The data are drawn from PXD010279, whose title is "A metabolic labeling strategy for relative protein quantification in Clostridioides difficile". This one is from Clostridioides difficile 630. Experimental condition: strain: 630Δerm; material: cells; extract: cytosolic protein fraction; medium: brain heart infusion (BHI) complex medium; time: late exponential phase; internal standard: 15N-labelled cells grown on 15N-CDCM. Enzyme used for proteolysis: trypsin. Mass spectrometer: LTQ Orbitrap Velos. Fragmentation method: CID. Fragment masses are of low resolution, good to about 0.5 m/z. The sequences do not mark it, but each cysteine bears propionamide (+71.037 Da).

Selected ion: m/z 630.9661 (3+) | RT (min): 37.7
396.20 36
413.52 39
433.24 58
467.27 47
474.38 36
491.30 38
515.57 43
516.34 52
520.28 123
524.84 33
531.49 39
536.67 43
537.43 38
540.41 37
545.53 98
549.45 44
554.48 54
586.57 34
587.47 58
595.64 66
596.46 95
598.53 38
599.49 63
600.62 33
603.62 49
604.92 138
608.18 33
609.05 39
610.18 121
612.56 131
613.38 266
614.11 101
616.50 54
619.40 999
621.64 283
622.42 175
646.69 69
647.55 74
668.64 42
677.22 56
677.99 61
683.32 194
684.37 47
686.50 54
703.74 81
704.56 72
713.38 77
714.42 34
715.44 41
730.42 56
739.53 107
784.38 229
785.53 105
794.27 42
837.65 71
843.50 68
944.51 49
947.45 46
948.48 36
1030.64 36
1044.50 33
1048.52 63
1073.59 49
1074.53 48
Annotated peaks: y6 at 784.38, y5 at 683.32, b11++ at 604.92, y4 at 520.28, y6 iso1 at 785.53, b10-H2O++ at 545.53, b8 at 843.50, y8 at 1048.52, y3 at 433.24, b9 at 944.51, y5 iso1 at 684.37, y7 at 947.45, b7 at 715.44, y7 iso1 at 948.48, y8++ at 524.84
Best hit: AKSNSNLQTYTYSEER, firm, 99%
Modified residues: none
Formula: C79H123N23O31
Theoretical neutral mass: 1889.8755 Da
Precursor error: +0.5 ppm
Intensity explained: 24%
Cleavages seen: 7 of 15
Species: Clostridioides difficile
Measured neutral mass: 1889.876 Da
Residues whose order the peaks leave open: A1-L7, E14-R16